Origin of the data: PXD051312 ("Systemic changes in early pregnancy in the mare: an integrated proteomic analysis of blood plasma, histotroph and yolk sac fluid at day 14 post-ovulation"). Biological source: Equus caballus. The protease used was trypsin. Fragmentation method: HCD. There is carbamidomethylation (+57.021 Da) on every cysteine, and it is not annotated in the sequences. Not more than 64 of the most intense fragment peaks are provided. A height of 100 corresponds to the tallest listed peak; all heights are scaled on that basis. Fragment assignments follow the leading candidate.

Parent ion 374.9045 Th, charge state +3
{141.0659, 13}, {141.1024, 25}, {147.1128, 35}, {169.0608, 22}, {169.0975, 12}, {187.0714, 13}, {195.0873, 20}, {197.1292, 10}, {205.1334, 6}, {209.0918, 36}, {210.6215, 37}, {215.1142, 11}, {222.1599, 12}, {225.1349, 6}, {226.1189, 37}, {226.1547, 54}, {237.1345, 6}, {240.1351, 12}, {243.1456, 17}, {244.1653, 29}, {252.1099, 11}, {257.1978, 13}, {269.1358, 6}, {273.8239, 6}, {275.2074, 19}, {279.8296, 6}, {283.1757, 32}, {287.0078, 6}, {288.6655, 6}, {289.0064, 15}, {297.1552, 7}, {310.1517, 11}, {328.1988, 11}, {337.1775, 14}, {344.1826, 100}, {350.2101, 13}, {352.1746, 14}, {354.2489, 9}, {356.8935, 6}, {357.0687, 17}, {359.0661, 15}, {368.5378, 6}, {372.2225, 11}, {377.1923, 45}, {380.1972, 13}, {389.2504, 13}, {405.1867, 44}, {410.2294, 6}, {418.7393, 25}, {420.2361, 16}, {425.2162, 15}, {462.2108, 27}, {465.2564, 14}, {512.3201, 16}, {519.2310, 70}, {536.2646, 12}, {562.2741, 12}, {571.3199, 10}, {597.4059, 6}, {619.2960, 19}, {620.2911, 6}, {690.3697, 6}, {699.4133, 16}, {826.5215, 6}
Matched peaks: 147.1128 -> y1 | 275.2074 -> y2 | 169.0975 -> b2 | 226.1189 -> b3 | 297.1552 -> b4 | 257.1978 -> y2-18 | 354.2489 -> y3-18 | 380.1972 -> b5-18 | 141.1024 -> a2
Leading candidate: PAGATPKKPKK (low, 60%)